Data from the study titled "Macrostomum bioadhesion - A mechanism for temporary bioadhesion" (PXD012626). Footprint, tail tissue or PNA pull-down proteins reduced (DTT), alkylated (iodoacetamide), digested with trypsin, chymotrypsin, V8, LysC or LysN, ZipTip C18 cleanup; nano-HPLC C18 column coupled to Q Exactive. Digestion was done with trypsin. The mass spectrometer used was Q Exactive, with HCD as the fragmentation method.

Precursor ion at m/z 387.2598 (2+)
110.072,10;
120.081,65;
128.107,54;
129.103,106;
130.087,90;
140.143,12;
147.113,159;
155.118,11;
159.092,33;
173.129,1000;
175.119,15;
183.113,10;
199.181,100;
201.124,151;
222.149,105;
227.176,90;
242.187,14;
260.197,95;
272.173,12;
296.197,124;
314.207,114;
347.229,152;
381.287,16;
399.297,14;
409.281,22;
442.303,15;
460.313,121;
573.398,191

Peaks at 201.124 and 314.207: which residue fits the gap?
The two peaks differ by 113.083; this matches leucine or isoleucine (L/I), residue mass 113.084.

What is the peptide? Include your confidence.
SLLLSIK - near certain

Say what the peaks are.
{"129.103": "y1-H2O", "130.087": "y1-NH3", "147.113": "y1", "173.129": "a2", "183.113": "b2-H2O", "199.181": "internal LL-CO", "201.124": "b2", "222.149": "y4-NH3^2", "227.176": "internal LL", "242.187": "y2-H2O", "260.197": "y2", "296.197": "b3-H2O", "314.207": "b3", "347.229": "y3", "409.281": "b4-H2O", "442.303": "y4-H2O", "460.313": "y4", "573.398": "y5"}

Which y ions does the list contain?
y1, y2, y3, y4 and y5.

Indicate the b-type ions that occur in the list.
b2 and b3.